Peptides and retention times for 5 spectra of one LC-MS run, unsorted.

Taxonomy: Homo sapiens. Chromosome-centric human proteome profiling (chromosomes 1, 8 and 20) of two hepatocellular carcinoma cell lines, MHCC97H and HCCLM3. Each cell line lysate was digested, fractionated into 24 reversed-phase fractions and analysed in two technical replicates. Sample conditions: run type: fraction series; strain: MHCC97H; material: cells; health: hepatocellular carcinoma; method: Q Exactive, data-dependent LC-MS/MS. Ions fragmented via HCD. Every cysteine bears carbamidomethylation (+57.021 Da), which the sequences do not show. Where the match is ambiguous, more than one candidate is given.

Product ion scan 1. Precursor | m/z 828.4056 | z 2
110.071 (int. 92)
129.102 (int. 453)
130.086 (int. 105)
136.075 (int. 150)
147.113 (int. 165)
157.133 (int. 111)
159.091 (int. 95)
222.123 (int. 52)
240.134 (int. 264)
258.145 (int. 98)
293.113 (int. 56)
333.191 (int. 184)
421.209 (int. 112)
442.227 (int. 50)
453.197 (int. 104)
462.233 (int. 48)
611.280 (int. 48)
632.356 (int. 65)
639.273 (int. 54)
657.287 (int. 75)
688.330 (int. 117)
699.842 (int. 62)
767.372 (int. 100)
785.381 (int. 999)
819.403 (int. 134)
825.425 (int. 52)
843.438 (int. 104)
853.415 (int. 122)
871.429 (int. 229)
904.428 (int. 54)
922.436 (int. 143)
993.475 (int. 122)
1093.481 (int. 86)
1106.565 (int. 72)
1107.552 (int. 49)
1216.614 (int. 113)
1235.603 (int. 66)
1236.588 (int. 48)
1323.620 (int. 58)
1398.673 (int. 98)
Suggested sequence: EKYELAHPPEEWK
Confidence: firm
Close rivals: none
Matched peaks:
110.071 (int. 92) imm. H
129.102 (int. 453) y1-H2O
130.086 (int. 105) y1-NH3
136.075 (int. 150) imm. Y
147.113 (int. 165) y1
157.133 (int. 111) ?
159.091 (int. 95) imm. W
222.123 (int. 52) ?
240.134 (int. 264) b2-H2O
258.145 (int. 98) b2
293.113 (int. 56) int YE
333.191 (int. 184) y2
421.209 (int. 112) b3
442.227 (int. 50) ?
453.197 (int. 104) int PPEE
462.233 (int. 48) y3
611.280 (int. 48) ?
632.356 (int. 65) ?
639.273 (int. 54) int PPEEW
657.287 (int. 75) ?
688.330 (int. 117) y5
699.842 (int. 62) y11²⁺
767.372 (int. 100) y6-H2O
785.381 (int. 999) y6
819.403 (int. 134) prec-H2O²⁺
825.425 (int. 52) ?
843.438 (int. 104) a7
853.415 (int. 122) b7-H2O
871.429 (int. 229) b7
904.428 (int. 54) y7-H2O
922.436 (int. 143) y7
993.475 (int. 122) y8
1093.481 (int. 86) ?
1106.565 (int. 72) y9
1107.552 (int. 49) ?
1216.614 (int. 113) ?
1235.603 (int. 66) y10
1236.588 (int. 48) ?
1323.620 (int. 58) b11
1398.673 (int. 98) y11
RT: 28.7 min

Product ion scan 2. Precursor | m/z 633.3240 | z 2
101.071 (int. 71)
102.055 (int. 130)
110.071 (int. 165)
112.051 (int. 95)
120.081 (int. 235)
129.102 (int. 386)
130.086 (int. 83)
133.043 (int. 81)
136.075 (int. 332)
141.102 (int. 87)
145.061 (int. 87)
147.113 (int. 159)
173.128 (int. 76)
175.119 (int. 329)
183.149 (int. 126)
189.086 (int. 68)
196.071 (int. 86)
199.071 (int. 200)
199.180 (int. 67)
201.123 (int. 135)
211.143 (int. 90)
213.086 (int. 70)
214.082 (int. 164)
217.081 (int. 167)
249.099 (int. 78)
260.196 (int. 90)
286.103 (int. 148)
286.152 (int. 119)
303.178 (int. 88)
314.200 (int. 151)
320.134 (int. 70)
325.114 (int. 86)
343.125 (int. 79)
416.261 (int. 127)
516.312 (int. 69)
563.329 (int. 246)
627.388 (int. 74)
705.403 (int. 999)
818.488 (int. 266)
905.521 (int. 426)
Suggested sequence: GSSESIAAFIQR
Confidence: good
Close rivals: none
Matched peaks:
101.071 (int. 71) imm. Q
102.055 (int. 130) imm. E
110.071 (int. 165) ?
112.051 (int. 95) ?
120.081 (int. 235) imm. F
129.102 (int. 386) ?
130.086 (int. 83) ?
133.043 (int. 81) ?
136.075 (int. 332) ?
141.102 (int. 87) ?
145.061 (int. 87) b2
147.113 (int. 159) ?
173.128 (int. 76) int SI-CO
175.119 (int. 329) y1
183.149 (int. 126) ?
189.086 (int. 68) int SE-CO
196.071 (int. 86) ?
199.071 (int. 200) int SE-H2O
199.180 (int. 67) ?
201.123 (int. 135) int SI
211.143 (int. 90) ?
213.086 (int. 70) ?
214.082 (int. 164) b3-H2O
217.081 (int. 167) int SE
249.099 (int. 78) ?
260.196 (int. 90) ?
286.103 (int. 148) ?
286.152 (int. 119) y2-NH3
303.178 (int. 88) y2
314.200 (int. 151) ?
320.134 (int. 70) ?
325.114 (int. 86) ?
343.125 (int. 79) b4-H2O
416.261 (int. 127) y3
516.312 (int. 69) ?
563.329 (int. 246) y4
627.388 (int. 74) ?
705.403 (int. 999) y6
818.488 (int. 266) y7
905.521 (int. 426) y8
RT: 36.3 min

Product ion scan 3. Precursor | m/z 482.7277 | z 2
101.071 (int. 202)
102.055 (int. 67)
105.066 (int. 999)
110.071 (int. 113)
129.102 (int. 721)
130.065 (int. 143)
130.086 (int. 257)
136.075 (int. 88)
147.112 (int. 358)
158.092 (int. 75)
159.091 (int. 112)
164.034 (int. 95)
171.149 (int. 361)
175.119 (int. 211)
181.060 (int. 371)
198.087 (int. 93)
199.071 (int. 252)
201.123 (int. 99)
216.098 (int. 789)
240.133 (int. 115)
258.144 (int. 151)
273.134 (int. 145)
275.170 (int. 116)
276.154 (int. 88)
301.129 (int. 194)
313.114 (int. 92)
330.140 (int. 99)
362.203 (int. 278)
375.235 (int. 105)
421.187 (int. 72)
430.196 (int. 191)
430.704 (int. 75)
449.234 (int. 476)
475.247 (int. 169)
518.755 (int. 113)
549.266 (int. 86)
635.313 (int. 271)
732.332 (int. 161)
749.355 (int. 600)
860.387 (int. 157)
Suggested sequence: SQNWSSQK
Confidence: firm
Close rivals: none
Matched peaks:
101.071 (int. 202) imm. Q
102.055 (int. 67) ?
105.066 (int. 999) ?
110.071 (int. 113) ?
129.102 (int. 721) y1-H2O
130.065 (int. 143) ?
130.086 (int. 257) y1-NH3
136.075 (int. 88) ?
147.112 (int. 358) y1
158.092 (int. 75) ?
159.091 (int. 112) imm. W
164.034 (int. 95) ?
171.149 (int. 361) ?
175.119 (int. 211) ?
181.060 (int. 371) ?
198.087 (int. 93) b2-H2O
199.071 (int. 252) b2-NH3
201.123 (int. 99) ?
216.098 (int. 789) b2
240.133 (int. 115) ?
258.144 (int. 151) y2-NH3
273.134 (int. 145) int NW-CO
275.170 (int. 116) y2
276.154 (int. 88) ?
301.129 (int. 194) int NW
313.114 (int. 92) b3-NH3
330.140 (int. 99) b3
362.203 (int. 278) y3
375.235 (int. 105) ?
421.187 (int. 72) ?
430.196 (int. 191) ?
430.704 (int. 75) ?
449.234 (int. 476) y4
475.247 (int. 169) ?
518.755 (int. 113) ?
549.266 (int. 86) ?
635.313 (int. 271) y5
732.332 (int. 161) y6-NH3
749.355 (int. 600) y6
860.387 (int. 157) y7-NH3
RT: 13.4 min

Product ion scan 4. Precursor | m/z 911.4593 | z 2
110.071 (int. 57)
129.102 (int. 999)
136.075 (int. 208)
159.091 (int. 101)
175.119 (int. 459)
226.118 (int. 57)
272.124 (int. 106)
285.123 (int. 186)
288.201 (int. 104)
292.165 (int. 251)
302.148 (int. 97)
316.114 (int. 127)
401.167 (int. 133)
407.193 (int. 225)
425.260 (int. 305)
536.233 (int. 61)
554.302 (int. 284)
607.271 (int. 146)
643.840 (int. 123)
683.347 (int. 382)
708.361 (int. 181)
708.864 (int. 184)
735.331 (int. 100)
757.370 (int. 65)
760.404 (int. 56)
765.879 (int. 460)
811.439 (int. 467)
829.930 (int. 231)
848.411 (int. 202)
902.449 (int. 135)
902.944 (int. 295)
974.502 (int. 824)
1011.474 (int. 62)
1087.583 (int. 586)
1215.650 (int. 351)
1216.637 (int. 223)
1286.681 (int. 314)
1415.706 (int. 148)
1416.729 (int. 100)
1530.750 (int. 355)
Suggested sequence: YKDEAQLYKEEHLR
Confidence: firm
Close rivals: none
Matched peaks:
110.071 (int. 57) imm. H
129.102 (int. 999) ?
136.075 (int. 208) imm. Y
159.091 (int. 101) ?
175.119 (int. 459) y1
226.118 (int. 57) ?
272.124 (int. 106) ?
285.123 (int. 186) ?
288.201 (int. 104) y2
292.165 (int. 251) b2
302.148 (int. 97) ?
316.114 (int. 127) int DEA
401.167 (int. 133) ?
407.193 (int. 225) b3
425.260 (int. 305) y3
536.233 (int. 61) b4
554.302 (int. 284) y4
607.271 (int. 146) b5
643.840 (int. 123) y10²⁺
683.347 (int. 382) y5
708.361 (int. 181) y11²⁺
708.864 (int. 184) y11²⁺ isotope
735.331 (int. 100) b6
757.370 (int. 65) y12-NH3²⁺
760.404 (int. 56) ?
765.879 (int. 460) y12²⁺
811.439 (int. 467) y6
829.930 (int. 231) y13²⁺
848.411 (int. 202) b7
902.449 (int. 135) prec-H2O²⁺
902.944 (int. 295) prec-NH3²⁺
974.502 (int. 824) y7
1011.474 (int. 62) b8
1087.583 (int. 586) y8
1215.650 (int. 351) y9
1216.637 (int. 223) ?
1286.681 (int. 314) y10
1415.706 (int. 148) ?
1416.729 (int. 100) ?
1530.750 (int. 355) y12
RT: 22.7 min

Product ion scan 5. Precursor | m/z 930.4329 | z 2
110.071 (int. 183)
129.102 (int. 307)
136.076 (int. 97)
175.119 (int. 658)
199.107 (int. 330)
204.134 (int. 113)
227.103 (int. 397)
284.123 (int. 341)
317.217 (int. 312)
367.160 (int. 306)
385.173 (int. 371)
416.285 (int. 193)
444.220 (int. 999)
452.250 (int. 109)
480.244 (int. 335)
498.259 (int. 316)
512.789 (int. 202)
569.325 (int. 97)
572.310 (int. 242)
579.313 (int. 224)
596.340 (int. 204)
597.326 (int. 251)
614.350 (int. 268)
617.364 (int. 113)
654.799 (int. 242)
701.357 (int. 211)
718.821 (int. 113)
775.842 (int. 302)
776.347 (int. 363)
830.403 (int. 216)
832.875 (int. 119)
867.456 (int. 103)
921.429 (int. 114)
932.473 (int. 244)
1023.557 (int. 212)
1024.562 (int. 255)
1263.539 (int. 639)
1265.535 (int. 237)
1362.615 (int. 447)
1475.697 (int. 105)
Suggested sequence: PEGTIVCCLEEKPGDR
Confidence: firm
Close rivals: none
Matched peaks:
110.071 (int. 183) ?
129.102 (int. 307) ?
136.076 (int. 97) ?
175.119 (int. 658) y1
199.107 (int. 330) a2
204.134 (int. 113) ?
227.103 (int. 397) b2
284.123 (int. 341) b3
317.217 (int. 312) ?
367.160 (int. 306) b4-H2O
385.173 (int. 371) b4
416.285 (int. 193) ?
444.220 (int. 999) y4
452.250 (int. 109) ?
480.244 (int. 335) b5-H2O
498.259 (int. 316) b5
512.789 (int. 202) ?
569.325 (int. 97) a6
572.310 (int. 242) y5
579.313 (int. 224) b6-H2O
596.340 (int. 204) ?
597.326 (int. 251) b6
614.350 (int. 268) ?
617.364 (int. 113) ?
654.799 (int. 242) ?
701.357 (int. 211) y6
718.821 (int. 113) ?
775.842 (int. 302) ?
776.347 (int. 363) ?
830.403 (int. 216) y7
832.875 (int. 119) ?
867.456 (int. 103) ?
921.429 (int. 114) prec-H2O²⁺
932.473 (int. 244) ?
1023.557 (int. 212) ?
1024.562 (int. 255) ?
1263.539 (int. 639) y10
1265.535 (int. 237) ?
1362.615 (int. 447) y11
1475.697 (int. 105) y12
RT: 30.0 min